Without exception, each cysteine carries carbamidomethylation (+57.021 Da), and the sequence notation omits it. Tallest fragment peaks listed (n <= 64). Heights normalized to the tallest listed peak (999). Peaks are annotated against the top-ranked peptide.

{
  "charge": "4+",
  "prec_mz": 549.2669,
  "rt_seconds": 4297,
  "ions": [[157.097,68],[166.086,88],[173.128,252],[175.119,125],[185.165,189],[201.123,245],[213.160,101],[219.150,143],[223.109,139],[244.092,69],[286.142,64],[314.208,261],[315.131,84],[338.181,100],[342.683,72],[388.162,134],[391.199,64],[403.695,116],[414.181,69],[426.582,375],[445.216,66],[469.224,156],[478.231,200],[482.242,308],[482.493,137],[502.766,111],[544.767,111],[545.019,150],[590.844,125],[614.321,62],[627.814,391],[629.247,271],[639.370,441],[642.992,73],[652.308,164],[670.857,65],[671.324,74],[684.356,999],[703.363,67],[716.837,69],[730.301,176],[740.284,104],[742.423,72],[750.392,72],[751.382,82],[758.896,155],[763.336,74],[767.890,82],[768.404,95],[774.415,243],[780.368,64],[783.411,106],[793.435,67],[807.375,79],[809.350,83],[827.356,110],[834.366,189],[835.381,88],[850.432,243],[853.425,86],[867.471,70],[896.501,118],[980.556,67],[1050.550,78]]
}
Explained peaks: 175.119 (y1 +R), 338.181 (y2 +Y), 469.224 (y3 +M), 629.247 (y4 +C), 315.131 (y4++), 730.301 (y5 +T), 827.356 (y6 +P), 414.181 (y6++), 767.890 (y12++), 388.162 (b3 +SYH), 627.814 (b12++), 684.356 (b13++ +L), 783.411 (b15++ +PT), 809.350 (y6-H2O), 758.896 (y12-H2O++), 223.109 (a2), 544.767 (parent-H2O++++), 545.019 (parent-NH3++++)
Top hit: SYHGGSAPLRVELPTCMYR
Estimated confidence: near certain, 99%
Modified residues: only the fixed ones; Monoisotopic mass: 2193.0459 Da; Matched intensity: 37%; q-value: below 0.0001; Species: Cricetulus griseus; Neutral mass: 2193.038 Da; Residues the ladder does not order: S1-H3, G4-A7, P8-E12

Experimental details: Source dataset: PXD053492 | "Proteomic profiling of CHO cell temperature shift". The analysed material came from Cricetulus griseus. Recorded for this sample: strain: CHO-K1 (monoclonal antibody producing); material: cells; medium: SFM-II; treatment: 37 °C (no shift). Digestion enzyme: trypsin. The instrument in this experiment was Orbitrap Eclipse; ions were fragmented by HCD.